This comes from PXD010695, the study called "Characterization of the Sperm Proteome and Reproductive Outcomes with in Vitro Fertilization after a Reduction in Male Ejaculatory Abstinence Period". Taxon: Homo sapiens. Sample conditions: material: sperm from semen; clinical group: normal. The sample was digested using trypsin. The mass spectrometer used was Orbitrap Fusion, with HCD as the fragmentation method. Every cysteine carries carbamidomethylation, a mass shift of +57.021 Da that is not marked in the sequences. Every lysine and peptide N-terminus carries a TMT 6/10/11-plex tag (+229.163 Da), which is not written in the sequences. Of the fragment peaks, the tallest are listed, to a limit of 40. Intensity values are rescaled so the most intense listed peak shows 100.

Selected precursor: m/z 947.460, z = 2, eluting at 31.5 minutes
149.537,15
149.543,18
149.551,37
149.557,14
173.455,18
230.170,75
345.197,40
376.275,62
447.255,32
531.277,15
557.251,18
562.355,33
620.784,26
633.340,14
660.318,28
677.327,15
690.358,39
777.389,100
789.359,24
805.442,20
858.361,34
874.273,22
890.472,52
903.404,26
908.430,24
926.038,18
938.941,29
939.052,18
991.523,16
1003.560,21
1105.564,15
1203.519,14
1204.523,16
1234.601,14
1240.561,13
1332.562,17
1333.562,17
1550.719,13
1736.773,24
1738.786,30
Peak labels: cleaved tag = 230.17, b1 = 345.20, y1 = 376.28, b2 = 531.28, y2 = 562.36, b3 = 660.32, b4 = 789.36, y4 = 805.44, b5 = 903.40, prec-NH3²⁺ = 938.94, y5 = 991.52, y6 = 1105.56, b7 = 1203.52, b7 13C = 1204.52, y7 = 1234.60, b8 = 1332.56, b8 13C = 1333.56
Call: DWEENWNEWK 0.99
Modified residues: only the fixed ones | Intensity explained: 43% | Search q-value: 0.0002 | Protein: Dynein axonemal heavy chain 2 (DNAH2, Q9P225) | Protein's organism: Homo sapiens | Precursor neutral mass: 1892.905 Da | Residues the ladder does not order: none